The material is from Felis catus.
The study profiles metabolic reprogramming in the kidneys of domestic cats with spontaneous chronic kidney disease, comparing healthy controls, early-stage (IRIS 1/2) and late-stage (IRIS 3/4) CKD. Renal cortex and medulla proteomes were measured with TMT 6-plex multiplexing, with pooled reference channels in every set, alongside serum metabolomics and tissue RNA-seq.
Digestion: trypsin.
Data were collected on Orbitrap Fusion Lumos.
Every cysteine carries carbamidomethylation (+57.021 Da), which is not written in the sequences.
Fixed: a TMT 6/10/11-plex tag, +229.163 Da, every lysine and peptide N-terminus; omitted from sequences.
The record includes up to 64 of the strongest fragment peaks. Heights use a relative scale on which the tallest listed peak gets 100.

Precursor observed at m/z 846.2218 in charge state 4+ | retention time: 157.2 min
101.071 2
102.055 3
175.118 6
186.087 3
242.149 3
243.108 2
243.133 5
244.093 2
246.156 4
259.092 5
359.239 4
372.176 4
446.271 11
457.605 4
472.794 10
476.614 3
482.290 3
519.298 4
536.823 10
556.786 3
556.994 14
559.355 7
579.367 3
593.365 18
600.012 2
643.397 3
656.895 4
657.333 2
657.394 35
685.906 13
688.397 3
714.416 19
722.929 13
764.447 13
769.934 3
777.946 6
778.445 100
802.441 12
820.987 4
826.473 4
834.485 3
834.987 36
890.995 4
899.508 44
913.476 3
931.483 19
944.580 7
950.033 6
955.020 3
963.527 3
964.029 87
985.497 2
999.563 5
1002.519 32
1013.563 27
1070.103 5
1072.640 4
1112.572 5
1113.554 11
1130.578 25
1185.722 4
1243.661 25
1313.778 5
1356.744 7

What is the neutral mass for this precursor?
3380.858 Da. Working: subtract the proton mass 1.00728 from the m/z, then multiply by 4.

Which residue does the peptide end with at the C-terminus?
Arginine, i.e. R.

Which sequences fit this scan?
KLEDQLQGGQLEEVILQAENELSLAR
Confidence: almost certain, 99%
Alternative assignments: n/a

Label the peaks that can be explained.
* 101.07 = immonium Q
* 102.06 = immonium E
* 175.12 = y1+
* 186.09 = int QG
* 242.15 = int QL
* 243.11 = int QGG
* 243.13 = int LE
* 244.09 = int DQ
* 246.16 = y2+
* 259.09 = int EE
* 359.24 = y3+
* 372.18 = int LEE
* 446.27 = y4+
* 472.79 = b4++
* 536.82 = b5++
* 556.79 = y10-H2O++
* 559.36 = y5+
* 593.37 = b6++
* 657.39 = b7++
* 685.91 = b8++
* 688.40 = y6+
* 714.42 = b9++
* 769.93 = b10-NH3++
* 778.45 = b10++
* 802.44 = y7+
* 826.47 = b11-NH3++
* 834.99 = b11++
* 891.00 = b12-NH3++
* 899.51 = b12++
* 913.48 = y8-H2O+
* 931.48 = y8+
* 944.58 = b4+
* 955.02 = b13-H2O++
* 964.03 = b13++
* 985.50 = y9-NH3+
* 1002.52 = y9+
* 1013.56 = b14++
* 1070.10 = b15++
* 1072.64 = b5+
* 1112.57 = y10-H2O+
* 1113.55 = y10-NH3+
* 1130.58 = y10+
* 1185.72 = b6+
* 1243.66 = y11+
* 1313.78 = b7+
* 1356.74 = y12+

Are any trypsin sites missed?
1 (after K1).

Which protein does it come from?
NADH dehydrogenase [ubiquinone] 1 alpha subcomplex subunit 5 (NDUFA5, A0ABI7W182), residues 67 to 92.

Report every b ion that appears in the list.
b4, b5, b6, b7, b8, b9, b10, b11, b12, b13, b14 and b15.

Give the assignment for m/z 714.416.
The ion b9++ gives the peak at m/z 714.416; it corresponds to the first 9 residues (KLEDQLQGG), charge 2+.